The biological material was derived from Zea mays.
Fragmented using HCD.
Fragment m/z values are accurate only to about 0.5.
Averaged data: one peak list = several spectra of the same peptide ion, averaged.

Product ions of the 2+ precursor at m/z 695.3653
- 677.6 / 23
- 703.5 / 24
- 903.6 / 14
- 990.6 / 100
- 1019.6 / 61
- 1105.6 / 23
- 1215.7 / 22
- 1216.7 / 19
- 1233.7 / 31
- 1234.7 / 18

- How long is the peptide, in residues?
  The peptide is 13 residues long.

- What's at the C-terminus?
  R = arginine.

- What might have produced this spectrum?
    RQDSSIGFGAPVR (prob. 99%)

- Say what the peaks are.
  {"703.5": "y7", "903.6": "y9", "990.6": "y10", "1019.6": "b10", "1105.6": "y11", "1215.7": "b12", "1233.7": "y12", "1234.7": "y12 isotope"}

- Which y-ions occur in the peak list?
  y7, y9, y10, y11 and y12.

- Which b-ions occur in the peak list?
  b10 and b12.